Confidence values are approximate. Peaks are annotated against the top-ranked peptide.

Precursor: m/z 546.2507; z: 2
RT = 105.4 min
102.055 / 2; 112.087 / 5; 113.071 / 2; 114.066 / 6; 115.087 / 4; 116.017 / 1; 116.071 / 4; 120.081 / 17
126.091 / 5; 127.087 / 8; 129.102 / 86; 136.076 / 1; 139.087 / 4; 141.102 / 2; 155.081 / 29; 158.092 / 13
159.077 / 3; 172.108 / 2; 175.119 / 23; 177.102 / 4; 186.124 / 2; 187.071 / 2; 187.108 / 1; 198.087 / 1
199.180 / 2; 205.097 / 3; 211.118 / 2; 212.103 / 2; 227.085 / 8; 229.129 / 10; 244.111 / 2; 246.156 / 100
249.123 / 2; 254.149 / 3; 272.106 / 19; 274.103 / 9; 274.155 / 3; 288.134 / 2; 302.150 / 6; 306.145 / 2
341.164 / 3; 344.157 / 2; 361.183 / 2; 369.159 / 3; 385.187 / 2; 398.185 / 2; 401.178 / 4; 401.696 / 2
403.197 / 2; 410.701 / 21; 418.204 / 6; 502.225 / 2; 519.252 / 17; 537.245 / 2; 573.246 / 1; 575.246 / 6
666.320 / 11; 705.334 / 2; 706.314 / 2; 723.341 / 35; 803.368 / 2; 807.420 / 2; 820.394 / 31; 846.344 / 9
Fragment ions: y2 = 246.156 | y7 = 723.341 | y8 = 820.394 | internal PG = 155.081 | y1 = 175.119 | y8 2+ = 410.701 | b2 = 272.106 | Imm-F = 120.081 | y5 = 519.252 | y1-NH3 = 158.092 | y6 = 666.320 | y2-NH3 = 229.129 | internal TGD = 274.103 | b8 = 846.344 | internal PG-CO = 127.087 | y4 = 418.204 | internal PGFTGD = 575.246 | internal PGF = 302.150 | Imm-R-NH3 = 112.087 | internal GF-CO = 177.102 | y4-NH3 = 401.178 | a3 = 341.164 | internal GF = 205.097 | internal TG = 159.077 | b3 = 369.159 | parent-H2O 2+ = 537.245 | y7-NH3 = 706.314 | y5-NH3 = 502.225 | internal FT = 249.123 | internal GFT-H2O = 288.134 | y3-NH3 = 344.157 | internal PGFT = 403.197 | a2 = 244.111 | internal GFT = 306.145 | y8-H2O 2+ = 401.696 | y7-H2O = 705.334 | internal DA = 187.071 | y3 = 361.183 | y8-NH3 = 803.368 | a1 = 116.017 | b5 = 573.246
Top hit: C[Pyro-carbamidomethyl]KPGFTGDAR (likely)

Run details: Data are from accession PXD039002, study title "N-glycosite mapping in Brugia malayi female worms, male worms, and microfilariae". The sample was sourced from Brugia malayi. Experimental condition: material: whole worms; time: adult male; treatment: PNGase F deglycosylation in 18O water; extract: total tryptic peptides (no enrichment). Proteins were digested with trypsin. Note that the instrument was Q Exactive.